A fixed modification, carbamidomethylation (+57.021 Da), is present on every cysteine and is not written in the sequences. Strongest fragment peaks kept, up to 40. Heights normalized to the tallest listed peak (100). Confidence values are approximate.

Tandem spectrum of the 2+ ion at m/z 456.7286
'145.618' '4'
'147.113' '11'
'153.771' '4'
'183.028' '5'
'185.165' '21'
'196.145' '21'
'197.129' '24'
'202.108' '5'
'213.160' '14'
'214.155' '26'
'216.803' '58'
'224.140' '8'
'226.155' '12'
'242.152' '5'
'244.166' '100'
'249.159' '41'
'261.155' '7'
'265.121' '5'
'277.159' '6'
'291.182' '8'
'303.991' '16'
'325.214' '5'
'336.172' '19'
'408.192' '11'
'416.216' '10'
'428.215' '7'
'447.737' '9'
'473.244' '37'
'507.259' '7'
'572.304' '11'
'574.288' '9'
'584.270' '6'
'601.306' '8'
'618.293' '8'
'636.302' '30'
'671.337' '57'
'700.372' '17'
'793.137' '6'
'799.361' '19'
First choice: LYEVM[+15.9949]NK - secure
PTMs: oxidation on M5
Formula: C40H65N9O13S
Monoisotopic mass: 911.4423 Da
Explained intensity: 22%
Cleavages seen: 6 of 6
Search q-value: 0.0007
Protein's organism: Danio rerio
Precursor neutral mass: 911.443 Da
Assigned peaks:
147.113 → y1
249.159 → a2
261.155 → y2
277.159 → b2
408.192 → y3
507.259 → y4
572.304 → y5-64
618.293 → y5-18
636.302 → y5
799.361 → y6

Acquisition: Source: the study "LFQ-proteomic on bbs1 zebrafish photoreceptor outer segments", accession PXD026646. Sample from Danio rerio. Sample conditions: material: photoreceptor outer segments (retina); genotype: wild type sibling; time: adult, 5 months; extract: sucrose gradient enriched outer segments. Protease: trypsin. For these measurements the instrument was Q Exactive HF and fragmentation was done by HCD.